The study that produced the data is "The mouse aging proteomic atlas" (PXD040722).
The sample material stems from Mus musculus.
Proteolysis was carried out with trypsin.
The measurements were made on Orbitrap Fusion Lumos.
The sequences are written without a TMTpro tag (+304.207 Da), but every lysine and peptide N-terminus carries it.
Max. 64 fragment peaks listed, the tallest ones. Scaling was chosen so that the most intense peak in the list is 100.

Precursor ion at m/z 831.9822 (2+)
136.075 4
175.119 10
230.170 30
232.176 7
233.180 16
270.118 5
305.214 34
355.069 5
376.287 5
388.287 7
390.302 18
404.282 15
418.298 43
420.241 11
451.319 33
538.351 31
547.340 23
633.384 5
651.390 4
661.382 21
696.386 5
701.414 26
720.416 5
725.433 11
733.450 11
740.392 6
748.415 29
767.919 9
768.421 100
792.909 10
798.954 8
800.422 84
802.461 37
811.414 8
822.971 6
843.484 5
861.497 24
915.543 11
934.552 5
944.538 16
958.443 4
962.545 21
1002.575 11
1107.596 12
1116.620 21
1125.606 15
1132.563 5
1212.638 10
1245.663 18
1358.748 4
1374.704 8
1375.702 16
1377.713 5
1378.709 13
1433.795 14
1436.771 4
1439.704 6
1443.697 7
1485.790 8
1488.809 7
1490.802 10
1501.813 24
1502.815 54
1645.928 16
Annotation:
mz,ion
451.319,y1
538.351,y2
701.414,y3
802.461,y4
915.543,y5
1002.575,y6
1116.620,y7
1245.663,y8
418.298,b1
547.340,b2
661.382,b3
748.415,b4
861.497,b5
962.545,b6
1125.606,b7
1212.638,b8
843.484,b5-H2O
944.538,b6-H2O
1107.596,b7-H2O
390.302,a1
633.384,a3
720.416,a4
934.552,a6
822.971,prec-H2O++
136.075,immonium Y
305.214,tag ion
Peptide call: IENSLTYSK
Chance of being right: 0.99
Theoretical neutral mass: 1661.9485 Da
Error: +0.8 ppm
Matched intensity: 46%
Cleavages seen: 8 of 8
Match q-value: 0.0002
Source protein: ELMO domain-containing protein 2 (Elmod2, Q8BGF6)
Residues: 47-55
Species: Mus musculus
Neutral mass: 1661.950 Da
Order not fixed by the main ion series: none